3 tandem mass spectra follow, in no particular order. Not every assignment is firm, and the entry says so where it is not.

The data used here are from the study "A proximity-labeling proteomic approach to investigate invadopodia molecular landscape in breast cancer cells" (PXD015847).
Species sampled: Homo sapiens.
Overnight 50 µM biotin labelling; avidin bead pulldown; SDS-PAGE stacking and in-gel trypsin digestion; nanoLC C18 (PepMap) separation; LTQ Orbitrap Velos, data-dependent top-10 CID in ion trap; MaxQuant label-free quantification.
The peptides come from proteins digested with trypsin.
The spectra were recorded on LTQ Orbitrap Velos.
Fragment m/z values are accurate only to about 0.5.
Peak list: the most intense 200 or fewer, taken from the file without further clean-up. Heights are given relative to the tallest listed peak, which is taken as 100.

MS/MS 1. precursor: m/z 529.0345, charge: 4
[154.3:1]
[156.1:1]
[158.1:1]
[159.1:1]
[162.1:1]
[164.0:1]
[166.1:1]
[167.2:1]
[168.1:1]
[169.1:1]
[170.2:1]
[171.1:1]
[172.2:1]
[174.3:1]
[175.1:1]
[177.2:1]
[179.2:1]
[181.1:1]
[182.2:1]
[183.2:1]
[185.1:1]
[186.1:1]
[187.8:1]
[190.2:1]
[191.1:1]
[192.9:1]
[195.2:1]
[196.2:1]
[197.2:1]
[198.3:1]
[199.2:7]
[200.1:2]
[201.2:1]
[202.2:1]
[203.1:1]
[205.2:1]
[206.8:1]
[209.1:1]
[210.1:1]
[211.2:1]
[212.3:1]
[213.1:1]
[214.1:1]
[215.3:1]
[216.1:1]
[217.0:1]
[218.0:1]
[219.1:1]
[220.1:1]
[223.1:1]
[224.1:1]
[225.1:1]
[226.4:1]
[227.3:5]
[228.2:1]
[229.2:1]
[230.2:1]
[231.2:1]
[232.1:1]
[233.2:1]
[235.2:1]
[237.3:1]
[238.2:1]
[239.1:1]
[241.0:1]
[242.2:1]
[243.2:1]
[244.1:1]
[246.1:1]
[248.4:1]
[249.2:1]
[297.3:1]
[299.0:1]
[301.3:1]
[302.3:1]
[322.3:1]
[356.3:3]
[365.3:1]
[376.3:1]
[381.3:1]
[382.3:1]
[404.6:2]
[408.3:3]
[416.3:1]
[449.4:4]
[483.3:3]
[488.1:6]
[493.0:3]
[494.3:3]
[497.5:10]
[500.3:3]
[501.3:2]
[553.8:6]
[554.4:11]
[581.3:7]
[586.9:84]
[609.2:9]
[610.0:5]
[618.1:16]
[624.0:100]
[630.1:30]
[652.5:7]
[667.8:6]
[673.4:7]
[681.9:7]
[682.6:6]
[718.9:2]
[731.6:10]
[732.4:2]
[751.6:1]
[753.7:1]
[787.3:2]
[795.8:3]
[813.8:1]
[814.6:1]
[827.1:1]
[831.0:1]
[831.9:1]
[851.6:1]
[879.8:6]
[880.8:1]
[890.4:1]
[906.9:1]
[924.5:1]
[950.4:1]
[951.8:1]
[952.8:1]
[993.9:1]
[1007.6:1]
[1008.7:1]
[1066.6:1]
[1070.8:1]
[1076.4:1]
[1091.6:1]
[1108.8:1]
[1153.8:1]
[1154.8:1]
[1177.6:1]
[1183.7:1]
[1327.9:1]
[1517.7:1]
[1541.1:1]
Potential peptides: {"LLEPAQVQQLADKYH(+57.02)FR": "35%", "LLEPAQVQQLAD(+57.02)KYHFR": "20%", "LLEPAQVQQLADK(+57.02)YHFR": "15%", "other": "30%"}
The site of the modification is ambiguous.
Peak annotations (first sequence): {"199.2": "a2", "227.3": "b2", "356.3": "b3", "488.1": "y11+++", "497.5": "y7++", "553.8": "y8++", "586.9": "y14+++", "609.2": "y9-H2O++", "618.1": "y9++", "624.0": "y15-H2O+++", "630.1": "y15+++", "652.5": "b6", "667.8": "y16+++", "681.9": "y10++", "731.6": "y11++", "795.8": "y12++"}

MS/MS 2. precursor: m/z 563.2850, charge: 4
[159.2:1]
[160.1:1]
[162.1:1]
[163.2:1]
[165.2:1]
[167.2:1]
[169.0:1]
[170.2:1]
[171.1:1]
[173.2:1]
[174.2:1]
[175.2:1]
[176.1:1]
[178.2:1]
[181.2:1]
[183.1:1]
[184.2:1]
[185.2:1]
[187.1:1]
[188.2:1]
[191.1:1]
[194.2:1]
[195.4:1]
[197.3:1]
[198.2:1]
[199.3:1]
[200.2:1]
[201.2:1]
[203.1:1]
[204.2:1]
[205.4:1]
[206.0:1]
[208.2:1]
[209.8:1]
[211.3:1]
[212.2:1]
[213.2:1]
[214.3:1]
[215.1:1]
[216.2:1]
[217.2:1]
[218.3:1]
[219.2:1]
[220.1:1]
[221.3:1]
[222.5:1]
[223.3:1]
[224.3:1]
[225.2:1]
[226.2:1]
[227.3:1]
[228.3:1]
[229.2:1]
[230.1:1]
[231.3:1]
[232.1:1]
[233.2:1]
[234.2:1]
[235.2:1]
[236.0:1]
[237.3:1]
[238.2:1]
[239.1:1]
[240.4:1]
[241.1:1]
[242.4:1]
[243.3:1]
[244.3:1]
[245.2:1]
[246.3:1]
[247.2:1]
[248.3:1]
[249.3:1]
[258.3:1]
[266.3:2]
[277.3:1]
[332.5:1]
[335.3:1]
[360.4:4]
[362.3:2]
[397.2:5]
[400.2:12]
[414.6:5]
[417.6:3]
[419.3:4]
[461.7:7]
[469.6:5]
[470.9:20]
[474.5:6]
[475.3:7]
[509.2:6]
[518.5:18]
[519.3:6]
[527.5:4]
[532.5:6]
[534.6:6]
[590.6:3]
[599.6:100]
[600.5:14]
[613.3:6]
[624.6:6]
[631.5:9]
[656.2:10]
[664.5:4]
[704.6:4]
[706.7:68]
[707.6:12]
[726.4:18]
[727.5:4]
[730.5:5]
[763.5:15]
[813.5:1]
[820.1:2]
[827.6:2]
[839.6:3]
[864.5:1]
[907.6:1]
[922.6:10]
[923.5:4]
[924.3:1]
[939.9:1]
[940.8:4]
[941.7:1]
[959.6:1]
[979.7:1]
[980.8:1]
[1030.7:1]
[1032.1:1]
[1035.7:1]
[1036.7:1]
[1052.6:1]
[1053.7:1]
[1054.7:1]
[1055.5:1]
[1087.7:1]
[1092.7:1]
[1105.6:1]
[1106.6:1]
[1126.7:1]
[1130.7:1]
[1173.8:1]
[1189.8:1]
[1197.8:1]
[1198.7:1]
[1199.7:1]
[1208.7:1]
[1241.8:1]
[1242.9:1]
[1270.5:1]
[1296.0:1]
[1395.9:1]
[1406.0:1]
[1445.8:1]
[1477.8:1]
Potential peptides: {"RSS(+79.97)SDLITLPATTPPC(+57.02)PTKK": "30%", "RS(+79.97)SSDLITLPATTPPC(+57.02)PTKK": "30%", "RSSS(+79.97)DLITLPATTPPC(+57.02)PTKK": "25%"}
The site of the modification is ambiguous.
Peak annotations (first sequence): {"400.2": "y11+++ or b4-H3PO4", "414.6": "y7++", "470.9": "b8++", "509.2": "y14+++", "518.5": "b9-H2O++", "590.6": "y11-H2O++", "599.6": "y11++", "656.2": "y12++", "706.7": "y13++", "726.4": "b6", "727.5": "b6 13C", "730.5": "y6", "827.6": "y7", "839.6": "b7", "922.6": "b8-H2O"}

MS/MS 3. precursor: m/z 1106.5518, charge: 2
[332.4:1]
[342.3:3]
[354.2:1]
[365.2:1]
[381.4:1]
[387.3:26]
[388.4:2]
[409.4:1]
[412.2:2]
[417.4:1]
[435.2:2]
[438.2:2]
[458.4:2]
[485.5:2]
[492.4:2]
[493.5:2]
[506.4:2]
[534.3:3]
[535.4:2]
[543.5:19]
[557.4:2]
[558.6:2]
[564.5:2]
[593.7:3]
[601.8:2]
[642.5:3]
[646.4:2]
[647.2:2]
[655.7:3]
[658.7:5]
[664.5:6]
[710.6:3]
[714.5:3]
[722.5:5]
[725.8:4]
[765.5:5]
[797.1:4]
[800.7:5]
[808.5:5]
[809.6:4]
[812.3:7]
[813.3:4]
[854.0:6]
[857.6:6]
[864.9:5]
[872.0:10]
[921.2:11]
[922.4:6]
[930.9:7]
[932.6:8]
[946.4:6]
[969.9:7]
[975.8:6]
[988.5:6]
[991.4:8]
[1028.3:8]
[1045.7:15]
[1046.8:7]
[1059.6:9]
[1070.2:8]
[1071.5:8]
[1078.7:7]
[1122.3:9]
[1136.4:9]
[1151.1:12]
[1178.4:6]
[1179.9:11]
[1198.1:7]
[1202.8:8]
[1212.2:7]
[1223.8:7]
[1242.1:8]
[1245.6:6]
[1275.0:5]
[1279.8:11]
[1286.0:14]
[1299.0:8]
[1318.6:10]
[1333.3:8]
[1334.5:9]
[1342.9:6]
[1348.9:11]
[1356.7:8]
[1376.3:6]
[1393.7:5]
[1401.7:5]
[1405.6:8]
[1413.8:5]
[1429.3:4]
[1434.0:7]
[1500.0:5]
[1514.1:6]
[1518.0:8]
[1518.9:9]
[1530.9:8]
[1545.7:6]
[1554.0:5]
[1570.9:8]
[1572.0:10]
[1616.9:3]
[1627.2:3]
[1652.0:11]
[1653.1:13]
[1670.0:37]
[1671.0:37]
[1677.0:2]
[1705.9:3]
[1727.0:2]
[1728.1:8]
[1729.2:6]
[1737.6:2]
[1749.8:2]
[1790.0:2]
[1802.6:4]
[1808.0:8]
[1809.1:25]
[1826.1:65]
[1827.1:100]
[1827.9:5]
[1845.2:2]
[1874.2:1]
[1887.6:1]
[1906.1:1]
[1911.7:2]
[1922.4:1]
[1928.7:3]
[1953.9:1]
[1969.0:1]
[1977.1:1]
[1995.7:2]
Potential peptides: {"(+43.01)-EISLPILC(+57.02)NASNGSAVGVPDR": "30%", "other": "70%"}
Peak annotations: {"387.3": "y3", "388.4": "y3 13C", "543.5": "y5", "642.5": "y6", "800.7": "y8", "857.6": "y9", "1223.8": "b11-H2O", "1554.0": "b15-NH3", "1570.9": "b15", "1652.0": "b16-H2O", "1670.0": "b16", "1671.0": "b16 13C", "1808.0": "b18-H2O", "1809.1": "b18-NH3", "1826.1": "b18"}